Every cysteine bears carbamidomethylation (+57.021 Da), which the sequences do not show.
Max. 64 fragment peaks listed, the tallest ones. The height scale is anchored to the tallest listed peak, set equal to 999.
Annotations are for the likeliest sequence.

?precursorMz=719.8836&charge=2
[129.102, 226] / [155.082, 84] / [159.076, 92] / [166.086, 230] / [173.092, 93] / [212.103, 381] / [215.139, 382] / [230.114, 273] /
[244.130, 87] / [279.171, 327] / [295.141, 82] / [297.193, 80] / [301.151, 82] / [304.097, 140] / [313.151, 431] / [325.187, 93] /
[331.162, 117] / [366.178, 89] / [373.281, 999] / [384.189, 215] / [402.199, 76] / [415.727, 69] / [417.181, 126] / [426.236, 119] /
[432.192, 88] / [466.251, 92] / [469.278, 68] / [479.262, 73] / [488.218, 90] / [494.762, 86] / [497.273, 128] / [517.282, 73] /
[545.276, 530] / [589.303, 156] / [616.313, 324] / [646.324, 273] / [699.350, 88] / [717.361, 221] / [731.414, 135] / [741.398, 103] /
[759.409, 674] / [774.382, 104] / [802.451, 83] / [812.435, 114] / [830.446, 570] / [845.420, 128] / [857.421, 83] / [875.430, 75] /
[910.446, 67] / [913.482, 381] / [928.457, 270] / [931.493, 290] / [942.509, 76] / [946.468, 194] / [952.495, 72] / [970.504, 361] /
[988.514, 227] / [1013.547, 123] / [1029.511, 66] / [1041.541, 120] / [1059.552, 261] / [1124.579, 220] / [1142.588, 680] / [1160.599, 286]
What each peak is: {"y1 +F": 166.086, "y2 +I": 279.171, "b2 +TL": 215.139, "b5 +KDM": 589.303, "b6 +G": 646.324, "b7 +I": 759.409, "b8 +A": 830.446, "b8(2+)": 415.727, "b9 +T": 931.493, "b9(2+)": 466.251, "b10 +G": 988.514, "b10(2+)": 494.762, "b11 +A": 1059.552, "b12 +T": 1160.599, "b7-H2O": 741.398, "b8-H2O": 812.435, "b9-H2O": 913.482, "b10-H2O": 970.504, "b11-H2O": 1041.541, "b12-H2O": 1142.588, "a7": 731.414, "a8": 802.451, "AT-H2O internal": 155.082, "TG internal": 159.076, "AT internal": 173.092, "ATG-H2O internal": 212.103, "ATG internal": 230.114, "KD internal": 244.130, "ATGA internal": 301.151, "DMG internal": 304.097, "TGAT internal": 331.162, "DMGI internal": 417.181, "KDMG internal": 432.192}
Interpretation: TLKDMGIATGATIF
ID confidence: secure
Next best: -
Mods: none | Chemical formula: C64H107N15O20S | Calculated monoisotopic mass: 1437.7538 Da | Mass error: -0.8 ppm | Bonds covered: 10 of 13 | Order not shown by the fragments: T1-L2, K3-M5

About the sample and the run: The analysed material came from Caenorhabditis elegans. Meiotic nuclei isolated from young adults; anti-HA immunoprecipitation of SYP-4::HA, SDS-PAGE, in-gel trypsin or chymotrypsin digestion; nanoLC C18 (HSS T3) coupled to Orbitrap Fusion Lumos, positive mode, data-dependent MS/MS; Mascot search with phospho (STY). Sample details: strain: syp-4::ha(ie29); gfp::cosa-1(meIs8); genotype: HA-tagged SYP-4, GFP-tagged COSA-1; material: meiotic nuclei from germline; time: young adult (48 hours after L1); medium: peptone-enriched nematode growth medium with E. coli OP50; treatment: bait: anti-HA antibody (SYP-4::HA); extract: anti-HA immunoprecipitation, in-gel digestion. enzyme=chymotrypsin.